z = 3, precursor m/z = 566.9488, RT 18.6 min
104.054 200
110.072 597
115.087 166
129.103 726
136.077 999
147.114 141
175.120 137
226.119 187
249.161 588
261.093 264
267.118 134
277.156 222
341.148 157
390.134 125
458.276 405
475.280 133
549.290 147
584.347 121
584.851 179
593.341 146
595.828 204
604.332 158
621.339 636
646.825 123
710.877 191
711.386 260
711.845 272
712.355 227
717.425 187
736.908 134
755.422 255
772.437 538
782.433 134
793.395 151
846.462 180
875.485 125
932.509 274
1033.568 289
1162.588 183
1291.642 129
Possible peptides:
1. IYMEETGSALEEAKK, high, 99%
Calculated monoisotopic mass: 1697.8182 Da
Mass error: +3.7 ppm
Intensity explained: 44%
Bond coverage: 9 of 14
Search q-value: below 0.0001
Protein: CoB--CoM heterodisulfide reductase iron-sulfur subunit D (DEACI_0461, A0A8S0WE39)
Protein positions: 311-325
Organism: Acididesulfobacillus acetoxydans
Neutral mass: 1697.825 Da
Stretches of unproven order: I1-Y2, S8-A9, E11-K14
Assigned peaks:
m/z 104.054: immonium M
m/z 129.103: y1-H2O
m/z 136.077: immonium Y
m/z 147.114: y1
m/z 249.161: a2
m/z 277.156: b2
m/z 390.134: internal MEE
m/z 604.332: y5
m/z 711.845: y13++
m/z 717.425: y6
m/z 875.485: y8
m/z 932.509: y9
m/z 1033.568: y10
m/z 1162.588: y11
m/z 1291.642: y12

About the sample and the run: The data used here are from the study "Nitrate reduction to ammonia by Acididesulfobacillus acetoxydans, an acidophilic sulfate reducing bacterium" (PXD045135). Sample origin: Acididesulfobacillus acetoxydans. The sample: strain: DSM 29876; material: cells; medium: anoxic basal medium with glycerol and yeast extract; time: mid-exponential phase; treatment: sulfate as electron acceptor (20 mM sulfate). Cleavage enzyme: trypsin. The spectra come from Orbitrap Exploris 480, and fragmentation was by HCD.